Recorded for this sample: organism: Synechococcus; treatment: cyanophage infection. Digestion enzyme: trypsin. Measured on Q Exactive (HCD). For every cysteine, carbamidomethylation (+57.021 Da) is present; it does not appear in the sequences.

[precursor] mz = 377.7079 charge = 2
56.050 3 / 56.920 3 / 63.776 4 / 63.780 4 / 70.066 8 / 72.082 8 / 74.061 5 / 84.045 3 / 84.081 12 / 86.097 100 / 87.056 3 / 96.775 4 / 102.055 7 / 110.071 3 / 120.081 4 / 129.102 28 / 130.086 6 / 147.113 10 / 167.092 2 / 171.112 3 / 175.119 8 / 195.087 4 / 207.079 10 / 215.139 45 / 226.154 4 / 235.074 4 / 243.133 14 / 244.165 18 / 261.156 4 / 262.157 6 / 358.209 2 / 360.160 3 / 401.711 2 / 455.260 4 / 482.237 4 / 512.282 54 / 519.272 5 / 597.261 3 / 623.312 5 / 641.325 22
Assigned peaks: 147.113 y1 | 244.165 y2 | 358.209 y3 | 455.260 y4 | 512.282 y5 | 641.325 y6 | 243.133 b2 | 129.102 y1-H2O | 130.086 y1-NH3 | 226.154 y2-H2O | 623.312 y6-H2O | 215.139 a2 | 70.066 imm. P | 84.045 imm. E-H2O | 84.081 imm. K-NH3 | 86.097 imm. L/I | 87.056 imm. N | 102.055 imm. E
Candidate: LEGPNPK
Confidence: 99%
Modified residues: none
Monoisotopic mass: 753.4021 Da
Explained intensity: 79%